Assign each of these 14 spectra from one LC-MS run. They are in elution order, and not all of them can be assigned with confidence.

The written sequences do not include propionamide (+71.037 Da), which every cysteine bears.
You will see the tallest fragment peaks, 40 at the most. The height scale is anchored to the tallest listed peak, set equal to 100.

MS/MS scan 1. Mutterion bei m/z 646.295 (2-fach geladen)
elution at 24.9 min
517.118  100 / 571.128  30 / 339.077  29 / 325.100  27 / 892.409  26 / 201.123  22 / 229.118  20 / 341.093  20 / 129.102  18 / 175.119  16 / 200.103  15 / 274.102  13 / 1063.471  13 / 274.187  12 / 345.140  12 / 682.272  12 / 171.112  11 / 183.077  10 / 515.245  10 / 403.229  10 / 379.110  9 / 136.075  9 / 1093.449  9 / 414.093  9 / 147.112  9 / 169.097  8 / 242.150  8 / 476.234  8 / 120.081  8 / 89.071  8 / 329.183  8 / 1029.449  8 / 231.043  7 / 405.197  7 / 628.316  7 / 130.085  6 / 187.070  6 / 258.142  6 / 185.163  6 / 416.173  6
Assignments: 147.112 [y1] | 682.272 [y5] | 892.409 [y7] | 1063.471 [y9] | 229.118 [b2] | 129.102 [y1-H2O] | 130.085 [y1-NH3] | 201.123 [a2] | 258.142 [a3]
Suggested sequence: VEGNPIM(+31.99)QDEK [toss-up]

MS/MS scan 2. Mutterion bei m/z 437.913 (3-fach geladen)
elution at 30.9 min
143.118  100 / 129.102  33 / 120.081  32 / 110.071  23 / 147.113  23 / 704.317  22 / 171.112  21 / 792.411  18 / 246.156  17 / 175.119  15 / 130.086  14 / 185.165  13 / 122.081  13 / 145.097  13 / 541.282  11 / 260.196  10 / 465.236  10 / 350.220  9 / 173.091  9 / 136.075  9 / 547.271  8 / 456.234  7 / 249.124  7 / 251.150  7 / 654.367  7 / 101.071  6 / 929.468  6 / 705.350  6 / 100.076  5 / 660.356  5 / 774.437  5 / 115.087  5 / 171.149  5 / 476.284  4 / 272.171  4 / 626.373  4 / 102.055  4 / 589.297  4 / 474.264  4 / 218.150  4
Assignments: none made
Suggested sequence: unknown

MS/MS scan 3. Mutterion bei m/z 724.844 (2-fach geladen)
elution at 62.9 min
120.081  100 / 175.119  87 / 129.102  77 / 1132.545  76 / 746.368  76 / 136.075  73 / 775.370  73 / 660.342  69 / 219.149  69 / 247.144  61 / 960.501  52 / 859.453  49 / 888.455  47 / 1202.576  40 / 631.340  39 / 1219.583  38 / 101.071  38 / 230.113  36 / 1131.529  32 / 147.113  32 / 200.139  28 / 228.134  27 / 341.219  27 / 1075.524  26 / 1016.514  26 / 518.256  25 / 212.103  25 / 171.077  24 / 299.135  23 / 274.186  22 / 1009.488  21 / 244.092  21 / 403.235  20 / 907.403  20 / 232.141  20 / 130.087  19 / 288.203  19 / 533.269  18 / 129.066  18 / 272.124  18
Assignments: none made
Suggested sequence: no confident match

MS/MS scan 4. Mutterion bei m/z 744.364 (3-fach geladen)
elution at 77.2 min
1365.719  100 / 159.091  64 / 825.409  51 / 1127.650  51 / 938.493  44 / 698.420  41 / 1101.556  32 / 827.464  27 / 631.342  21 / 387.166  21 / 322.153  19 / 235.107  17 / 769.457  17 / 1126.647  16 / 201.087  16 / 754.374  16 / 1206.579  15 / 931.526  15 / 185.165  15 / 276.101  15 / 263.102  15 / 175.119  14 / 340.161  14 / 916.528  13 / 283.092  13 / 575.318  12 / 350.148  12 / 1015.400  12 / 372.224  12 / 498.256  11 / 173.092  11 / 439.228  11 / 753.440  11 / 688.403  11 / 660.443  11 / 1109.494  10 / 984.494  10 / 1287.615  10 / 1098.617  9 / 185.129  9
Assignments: 698.420 [y6] | 769.457 [y7] | 916.528 [y8] | 984.494 [y18++] | 263.102 [b2] | 1015.400 [b9] | 235.107 [a2]
Suggested sequence: FDSSYDRGSPTTFAPNQVIK via the M+1 peak [very likely]
PTMs: none | Bond coverage: 5 of 19 | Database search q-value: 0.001

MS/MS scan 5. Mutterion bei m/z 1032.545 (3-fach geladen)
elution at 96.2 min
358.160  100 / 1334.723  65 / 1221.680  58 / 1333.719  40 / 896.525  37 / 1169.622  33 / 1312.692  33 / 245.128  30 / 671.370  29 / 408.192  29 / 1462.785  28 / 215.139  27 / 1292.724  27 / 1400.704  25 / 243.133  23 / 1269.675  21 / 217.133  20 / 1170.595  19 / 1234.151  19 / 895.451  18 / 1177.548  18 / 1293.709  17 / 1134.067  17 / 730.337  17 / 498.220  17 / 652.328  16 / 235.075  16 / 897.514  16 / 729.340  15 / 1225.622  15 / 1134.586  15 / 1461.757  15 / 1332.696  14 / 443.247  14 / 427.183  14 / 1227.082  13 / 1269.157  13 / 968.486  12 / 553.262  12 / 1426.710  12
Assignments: 671.370 [y6] | 896.525 [y8] | 1221.680 [y11] | 1292.724 [y12] | 1169.622 [y22++] | 1269.157 [y24++] | 1312.692 [y25++] | 243.133 [b2] | 358.160 [b3] | 215.139 [a2]
Suggested sequence: IEDLSAQAQTAAAEQFKAPEVPKPELANK via the M+1 peak [very likely]
PTMs: none | Bond coverage: 9 of 28 | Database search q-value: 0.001

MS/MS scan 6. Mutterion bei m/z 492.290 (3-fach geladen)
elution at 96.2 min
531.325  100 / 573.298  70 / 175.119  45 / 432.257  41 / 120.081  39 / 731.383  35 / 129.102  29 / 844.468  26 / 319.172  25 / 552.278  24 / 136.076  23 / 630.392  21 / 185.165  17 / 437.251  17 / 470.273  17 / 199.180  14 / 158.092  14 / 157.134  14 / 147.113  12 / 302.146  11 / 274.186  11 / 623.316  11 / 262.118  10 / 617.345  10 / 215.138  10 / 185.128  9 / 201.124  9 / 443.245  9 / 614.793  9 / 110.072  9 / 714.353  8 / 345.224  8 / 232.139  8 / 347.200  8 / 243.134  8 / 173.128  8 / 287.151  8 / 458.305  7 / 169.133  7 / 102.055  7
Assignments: 175.119 [y1] | 232.139 [y2] | 319.172 [y3] | 432.257 [y4] | 531.325 [y5] | 630.392 [y6] | 470.273 [b5] | 617.345 [b6] | 731.383 [b7] | 844.468 [b8] | 158.092 [y1-NH3] | 302.146 [y3-NH3] | 714.353 [b7-NH3] | 173.128 [int IS-CO] | 201.124 [int IS] | 262.118 [int FN] | 120.081 [Imm-F]
Suggested sequence: KGQGVFNLVVISGR via the M+1 peak [near certain]
PTMs: none | Bond coverage: 9 of 13 | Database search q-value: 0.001

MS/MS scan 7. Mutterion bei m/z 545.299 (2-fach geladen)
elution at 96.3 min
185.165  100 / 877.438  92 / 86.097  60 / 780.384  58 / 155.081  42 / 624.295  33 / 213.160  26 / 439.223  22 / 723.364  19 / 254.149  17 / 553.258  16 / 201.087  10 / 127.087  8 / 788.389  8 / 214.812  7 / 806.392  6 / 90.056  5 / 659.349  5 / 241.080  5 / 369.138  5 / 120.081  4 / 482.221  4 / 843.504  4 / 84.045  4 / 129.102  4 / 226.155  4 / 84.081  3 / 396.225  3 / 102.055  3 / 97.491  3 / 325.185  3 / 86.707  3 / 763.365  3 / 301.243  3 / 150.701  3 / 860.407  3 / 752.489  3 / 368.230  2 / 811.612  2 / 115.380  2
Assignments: 90.056 [y1] | 241.080 [y2] | 369.138 [y3] | 482.221 [y4] | 553.258 [y5] | 624.295 [y6] | 723.364 [y7] | 780.384 [y8] | 877.438 [y9] | 213.160 [b2] | 763.365 [y8-NH3] | 860.407 [y9-NH3] | 185.165 [a2] | 127.087 [int PG-CO] | 155.081 [int PG] | 254.149 [int PGV] | 325.185 [int PGVA] | 396.225 [int PGVAA] | 84.045 [Imm-Q-NH3] | 86.097 [Imm-L/I]
Suggested sequence: VLPGVAALQEA + a sodium ion in place of a proton (+21.982 Da) (site open) [very likely]

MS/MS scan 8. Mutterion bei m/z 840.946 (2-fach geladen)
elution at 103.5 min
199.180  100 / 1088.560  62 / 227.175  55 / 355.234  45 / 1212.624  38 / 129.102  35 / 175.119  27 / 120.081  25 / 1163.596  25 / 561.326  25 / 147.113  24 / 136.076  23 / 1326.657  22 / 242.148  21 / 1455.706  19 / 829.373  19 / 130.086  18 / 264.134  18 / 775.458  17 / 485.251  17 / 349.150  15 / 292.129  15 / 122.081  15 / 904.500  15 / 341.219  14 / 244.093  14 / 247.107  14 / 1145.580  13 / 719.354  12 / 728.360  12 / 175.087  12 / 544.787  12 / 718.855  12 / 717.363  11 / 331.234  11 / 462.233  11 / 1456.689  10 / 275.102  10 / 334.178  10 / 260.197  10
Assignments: 147.113 [y1] | 260.197 [y2] | 331.234 [y3] | 561.326 [y5] | 775.458 [y7] | 904.500 [y8] | 1163.596 [y10] | 1326.657 [y11] | 227.175 [b2] | 355.234 [b3] | 129.102 [y1-H2O] | 130.086 [y1-NH3] | 1088.560 [y9-H2O] | 544.787 [y9-H2O++] | 1145.580 [y10-H2O] | 718.855 [y12-H2O++] | 719.354 [y12-NH3++] | 199.180 [a2] | 242.148 [int IQ] | 264.134 [int QY-CO] | 292.129 [int QY] | 349.150 [int QYG] | 462.233 [int IQYG] | 136.076 [Imm-Y]
Suggested sequence: LIQYGW(+15.99)ETITEALK [likely]

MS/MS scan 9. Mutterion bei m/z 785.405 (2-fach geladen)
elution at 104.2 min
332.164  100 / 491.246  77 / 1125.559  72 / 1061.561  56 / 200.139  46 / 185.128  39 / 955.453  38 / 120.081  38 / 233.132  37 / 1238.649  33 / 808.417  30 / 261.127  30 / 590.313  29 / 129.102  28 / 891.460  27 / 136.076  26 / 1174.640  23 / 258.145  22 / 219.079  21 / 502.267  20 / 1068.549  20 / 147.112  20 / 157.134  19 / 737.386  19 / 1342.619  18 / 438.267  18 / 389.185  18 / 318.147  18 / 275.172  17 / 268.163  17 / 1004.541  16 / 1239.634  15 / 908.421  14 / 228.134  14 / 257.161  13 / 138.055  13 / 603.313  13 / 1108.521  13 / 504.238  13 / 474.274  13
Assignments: 147.112 [y1] | 275.172 [y2] | 955.453 [y8] | 1125.559 [y10] | 1238.649 [y11] | 185.128 [b2] | 332.164 [b3] | 502.267 [b5] | 129.102 [y1-H2O] | 257.161 [y2-H2O] | 258.145 [y2-NH3] | 268.163 [b3-CH4SO] | 157.134 [a2] | 474.274 [a5] | 219.079 [int AM(+15.99)] | 233.132 [int M(+15.99)L-CO] | 261.127 [int M(+15.99)L] | 318.147 [int M(+15.99)LG] | 389.185 [int AM(+15.99)LG] | 120.081 [Imm-F]
Suggested sequence: LAM(+15.99)LGIM(+31.99)AFVAEQK [very likely]
PTMs: oxidation on M3 and dioxidation on M7 | Bond coverage: 7 of 13 | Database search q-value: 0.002

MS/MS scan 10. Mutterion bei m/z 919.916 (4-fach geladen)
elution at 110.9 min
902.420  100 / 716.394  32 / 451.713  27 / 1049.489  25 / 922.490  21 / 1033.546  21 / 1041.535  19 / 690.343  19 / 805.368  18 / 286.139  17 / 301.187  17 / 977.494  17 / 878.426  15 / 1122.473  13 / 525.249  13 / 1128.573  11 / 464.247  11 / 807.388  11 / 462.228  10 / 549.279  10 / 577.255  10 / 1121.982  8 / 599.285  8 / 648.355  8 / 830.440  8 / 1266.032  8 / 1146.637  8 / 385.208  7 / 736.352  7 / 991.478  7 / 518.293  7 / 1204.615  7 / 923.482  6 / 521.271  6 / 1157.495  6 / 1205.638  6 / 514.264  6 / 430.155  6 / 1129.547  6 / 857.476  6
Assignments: 736.352 [y6] | 807.388 [y7] | 878.426 [y8] | 977.494 [y9] | 1204.615 [y11] | 525.249 [y4-NH3]
Suggested sequence: ETTENESANYGYKFGQEEETYNIVAAHGYFGR via the M+2 peak [toss-up]

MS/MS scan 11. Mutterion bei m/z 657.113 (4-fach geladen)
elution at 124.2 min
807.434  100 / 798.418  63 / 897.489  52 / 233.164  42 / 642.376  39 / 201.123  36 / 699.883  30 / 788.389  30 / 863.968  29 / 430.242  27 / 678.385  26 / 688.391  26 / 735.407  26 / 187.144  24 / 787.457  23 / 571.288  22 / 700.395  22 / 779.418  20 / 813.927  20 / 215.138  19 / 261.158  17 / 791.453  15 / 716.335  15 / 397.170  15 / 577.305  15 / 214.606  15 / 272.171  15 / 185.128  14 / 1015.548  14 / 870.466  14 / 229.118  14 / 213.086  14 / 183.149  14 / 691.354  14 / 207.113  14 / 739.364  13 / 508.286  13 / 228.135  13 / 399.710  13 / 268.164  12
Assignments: 642.376 [y12++] | 699.883 [y13++] | 735.407 [y14++] | 807.434 [y16++] | 863.968 [y17++] | 268.164 [b3] | 571.288 [b6] | 798.418 [b8] | 897.489 [b9] | 228.135 [int AVG]
Suggested sequence: VPAVGM(+15.99)LNVIGSADGELATTLRPVAR via the M+2 peak [very likely]
PTMs: oxidation on M6 | Bond coverage: 8 of 25 | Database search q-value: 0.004

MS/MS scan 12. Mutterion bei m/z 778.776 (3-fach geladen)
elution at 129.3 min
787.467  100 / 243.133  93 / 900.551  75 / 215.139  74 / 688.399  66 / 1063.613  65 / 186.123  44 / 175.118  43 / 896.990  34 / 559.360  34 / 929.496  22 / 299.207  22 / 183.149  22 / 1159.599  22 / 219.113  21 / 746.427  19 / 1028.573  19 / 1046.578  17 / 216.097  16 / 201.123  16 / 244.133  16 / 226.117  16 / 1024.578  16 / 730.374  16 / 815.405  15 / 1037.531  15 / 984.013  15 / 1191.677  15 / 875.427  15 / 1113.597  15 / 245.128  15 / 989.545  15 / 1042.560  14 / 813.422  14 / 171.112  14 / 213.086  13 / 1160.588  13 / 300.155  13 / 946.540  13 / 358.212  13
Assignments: 175.118 [y1] | 559.360 [y5] | 688.399 [y6] | 787.467 [y7] | 900.551 [y8] | 1063.613 [y9] | 896.990 [y15++] | 989.545 [y17++] | 243.133 [b2] | 1046.578 [y9-NH3] | 215.139 [a2] | 171.112 [int LG] | 186.123 [int GK] | 201.123 [int TV] | 245.128 [int PF] | 299.207 [int LGK] | 300.155 [int ELG] | 358.212 [int PFL] | 730.374 [int PFLEDK]
Suggested sequence: LELGKPFLEDKYIVEATVLR via the M+1 peak [very likely]
PTMs: none | Bond coverage: 9 of 19 | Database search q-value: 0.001

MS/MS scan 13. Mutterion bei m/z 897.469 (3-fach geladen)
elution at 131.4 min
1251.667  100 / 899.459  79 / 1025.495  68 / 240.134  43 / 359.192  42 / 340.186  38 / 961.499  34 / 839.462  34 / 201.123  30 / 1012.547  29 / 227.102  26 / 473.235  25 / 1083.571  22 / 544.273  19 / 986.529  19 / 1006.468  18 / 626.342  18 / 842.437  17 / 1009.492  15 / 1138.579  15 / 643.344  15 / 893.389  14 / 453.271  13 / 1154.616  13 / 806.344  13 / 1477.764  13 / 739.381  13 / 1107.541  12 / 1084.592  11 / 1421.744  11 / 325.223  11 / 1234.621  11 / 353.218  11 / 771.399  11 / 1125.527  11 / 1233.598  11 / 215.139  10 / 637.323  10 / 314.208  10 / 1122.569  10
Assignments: 359.192 [y3] | 473.235 [y4] | 544.273 [y5] | 643.344 [y6] | 771.399 [y7] | 842.437 [y8] | 899.459 [y9] | 1012.547 [y10] | 1083.571 [y11] | 1154.616 [y12] | 1251.667 [y13] | 626.342 [y13++] | 201.123 [b2] | 314.208 [b3] | 215.139 [int IT] | 240.134 [int PAA] | 353.218 [int LPAA]
Suggested sequence: SIITSGSLGTM(+15.99)GFGLPAAIGAQVANPDK via the M+1 peak [very likely]
PTMs: oxidation on M11 | Bond coverage: 13 of 27 | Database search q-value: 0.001

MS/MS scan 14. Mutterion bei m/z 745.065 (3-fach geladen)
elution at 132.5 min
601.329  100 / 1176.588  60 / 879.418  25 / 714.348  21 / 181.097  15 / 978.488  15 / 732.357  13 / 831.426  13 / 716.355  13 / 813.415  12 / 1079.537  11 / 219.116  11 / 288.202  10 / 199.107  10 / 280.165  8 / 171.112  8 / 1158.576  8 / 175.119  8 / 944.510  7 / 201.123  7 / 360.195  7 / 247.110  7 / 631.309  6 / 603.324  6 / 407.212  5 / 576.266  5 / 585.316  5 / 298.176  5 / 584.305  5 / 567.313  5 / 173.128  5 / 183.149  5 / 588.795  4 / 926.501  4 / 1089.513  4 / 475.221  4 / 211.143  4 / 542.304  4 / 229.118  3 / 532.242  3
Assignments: 175.119 [y1] | 288.202 [y2] | 601.329 [y5] | 716.355 [y6] | 879.418 [y7] | 978.488 [y8] | 1079.537 [y9] | 1176.588 [y10] | 588.795 [y10++] | 584.305 [y5-NH3] | 1158.576 [y10-H2O] | 171.112 [int PT-CO] | 173.128 [int VT-CO] | 181.097 [int PT-H2O] | 183.149 [int LP-CO] | 199.107 [int PT] | 201.123 [int VT] | 211.143 [int LP] | 229.118 [int LD] | 280.165 [int PTV-H2O] | 298.176 [int PTV] | 475.221 [int VYDP] | 576.266 [int PTVYD]
Suggested sequence: MILDGVTVLLPTVYDPSELR via the M+2 peak [very likely]
PTMs: none | Bond coverage: 8 of 19 | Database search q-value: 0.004

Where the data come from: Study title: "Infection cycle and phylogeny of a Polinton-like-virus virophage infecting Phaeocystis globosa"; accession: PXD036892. The study isolates and characterises a virophage (PgVV-14T) that co-infects the alga Phaeocystis globosa together with the giant virus PgV-14T. Proteomics was done on purified viral particles, a virophage-only lysate, and infected versus control cells at early, middle and late infection (4, 6 and 8 h). Sample details: method: Q Exactive HF. The protein sample was treated with trypsin for digestion. Peptide fragmentation: HCD.